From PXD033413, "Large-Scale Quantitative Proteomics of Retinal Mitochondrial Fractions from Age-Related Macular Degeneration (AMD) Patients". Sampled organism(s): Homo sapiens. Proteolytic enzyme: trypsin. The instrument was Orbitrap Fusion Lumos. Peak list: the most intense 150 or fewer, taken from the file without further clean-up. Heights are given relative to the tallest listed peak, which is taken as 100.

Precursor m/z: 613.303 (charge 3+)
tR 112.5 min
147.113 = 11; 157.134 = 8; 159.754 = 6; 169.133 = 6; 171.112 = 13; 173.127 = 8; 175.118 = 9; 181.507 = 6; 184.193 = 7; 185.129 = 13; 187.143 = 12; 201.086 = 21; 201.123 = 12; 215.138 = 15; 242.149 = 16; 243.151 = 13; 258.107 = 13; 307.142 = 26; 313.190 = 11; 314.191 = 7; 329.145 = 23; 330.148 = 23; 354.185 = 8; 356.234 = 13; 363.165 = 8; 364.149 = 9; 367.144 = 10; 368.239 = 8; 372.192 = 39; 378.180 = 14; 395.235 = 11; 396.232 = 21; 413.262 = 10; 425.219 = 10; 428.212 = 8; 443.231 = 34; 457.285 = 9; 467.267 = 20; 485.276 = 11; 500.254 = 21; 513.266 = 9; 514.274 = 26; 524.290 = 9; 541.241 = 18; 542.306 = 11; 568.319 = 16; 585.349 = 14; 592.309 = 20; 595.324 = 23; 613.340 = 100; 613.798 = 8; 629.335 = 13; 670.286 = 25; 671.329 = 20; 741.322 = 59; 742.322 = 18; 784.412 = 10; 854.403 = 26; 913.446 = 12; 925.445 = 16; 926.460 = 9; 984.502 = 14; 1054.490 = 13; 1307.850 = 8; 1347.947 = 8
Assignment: LTGVEGNLEALAEYAC[+57.0215]K
Probability correct: 0.99
Formula: C79H128N20O28S | Share of listed intensity explained: 31% | Organism: Homo sapiens | Precursor neutral mass: 1836.887 Da | Residues whose order the peaks leave open: L1-T2, G3-N7
Peak identities:
m/z 147.11: y1
m/z 187.14: a2
m/z 215.14: b2
m/z 307.14: y2
m/z 364.15: int AEY
m/z 378.18: y3
m/z 428.21: int NLEA
m/z 541.24: y4
m/z 670.29: y5
m/z 671.33: b7
m/z 741.32: y6
m/z 742.32: y6 isotope
m/z 784.41: b8
m/z 854.40: y7
m/z 913.45: b9
m/z 925.45: y8
m/z 984.50: b10
m/z 1054.49: y9